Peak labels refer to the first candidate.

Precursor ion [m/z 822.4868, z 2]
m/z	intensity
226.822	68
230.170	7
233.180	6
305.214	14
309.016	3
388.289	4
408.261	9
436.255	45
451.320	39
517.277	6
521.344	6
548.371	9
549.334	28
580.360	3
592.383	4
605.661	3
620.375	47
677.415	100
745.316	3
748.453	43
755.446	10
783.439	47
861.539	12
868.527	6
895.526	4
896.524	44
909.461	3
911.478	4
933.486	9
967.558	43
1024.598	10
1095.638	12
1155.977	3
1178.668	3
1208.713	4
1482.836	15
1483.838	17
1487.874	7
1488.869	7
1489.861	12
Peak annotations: intact tag at 305.21, a1 at 408.26, b1 at 436.26, y1 at 451.32, a2 at 521.34, b2 at 549.33, y2 at 580.36, a3 at 592.38, b3 at 620.38, y3 at 677.42, y4 at 748.45, a4 at 755.45, b4 at 783.44, y5 at 861.54, a5 at 868.53, b5 at 896.52, b6 at 967.56, y6 at 1024.60, y7 at 1095.64, y8 at 1208.71
Proposed peptide: [TMTpro]-MIAYLAPEK[TMTpro] [0.99]
Molecular formula: C64[13C]14H128N12[15N]4O19S
Explained intensity: 73%
Bond coverage: 8 of 8
Protein: Methyltransferase (Bd0643, Q6MQ42)
Residues: 1-9
Measured neutral mass: 1642.959 Da
Order not shown by the fragments: none

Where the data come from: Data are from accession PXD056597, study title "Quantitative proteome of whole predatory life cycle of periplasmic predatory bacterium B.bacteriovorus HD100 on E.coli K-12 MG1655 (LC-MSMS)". Sample organism: Bdellovibrio bacteriovorus HD100. Peptides were produced with trypsin as the protease. Tandem mass spectra were obtained on Orbitrap Fusion Lumos.